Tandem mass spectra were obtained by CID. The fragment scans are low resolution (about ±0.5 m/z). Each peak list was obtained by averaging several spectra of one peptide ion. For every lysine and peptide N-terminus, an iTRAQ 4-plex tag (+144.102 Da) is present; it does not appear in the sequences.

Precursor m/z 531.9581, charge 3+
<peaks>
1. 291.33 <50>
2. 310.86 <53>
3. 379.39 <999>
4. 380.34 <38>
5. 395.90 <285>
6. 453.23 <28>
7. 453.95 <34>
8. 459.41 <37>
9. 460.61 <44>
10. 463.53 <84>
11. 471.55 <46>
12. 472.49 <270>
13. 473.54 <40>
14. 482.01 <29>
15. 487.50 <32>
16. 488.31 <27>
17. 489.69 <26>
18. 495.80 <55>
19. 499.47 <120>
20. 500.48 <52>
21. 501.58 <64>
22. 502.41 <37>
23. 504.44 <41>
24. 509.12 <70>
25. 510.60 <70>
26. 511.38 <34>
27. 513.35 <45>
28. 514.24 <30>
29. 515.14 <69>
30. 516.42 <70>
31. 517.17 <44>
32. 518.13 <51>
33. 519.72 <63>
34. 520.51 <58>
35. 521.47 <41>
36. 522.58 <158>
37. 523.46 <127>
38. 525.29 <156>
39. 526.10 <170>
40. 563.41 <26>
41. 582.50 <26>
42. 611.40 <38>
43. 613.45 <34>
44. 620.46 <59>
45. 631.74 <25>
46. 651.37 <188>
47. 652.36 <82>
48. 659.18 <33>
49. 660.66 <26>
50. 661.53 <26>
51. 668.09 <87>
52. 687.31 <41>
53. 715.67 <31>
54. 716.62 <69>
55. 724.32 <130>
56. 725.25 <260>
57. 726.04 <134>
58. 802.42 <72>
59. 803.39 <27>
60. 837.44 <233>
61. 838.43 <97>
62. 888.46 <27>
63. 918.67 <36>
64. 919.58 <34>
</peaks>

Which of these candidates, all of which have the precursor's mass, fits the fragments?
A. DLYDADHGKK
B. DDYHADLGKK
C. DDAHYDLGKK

Best fit: A

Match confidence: 99%
Peak labels: 291.33 = y1+, 379.39 = y4++, 472.49 = y6++, 526.10 = prec-H2O+++, 563.41 = y2+, 620.46 = y3+, 651.37 = b4+, 668.09 = y9++, 837.44 = b6+, 838.43 = b6+ isotope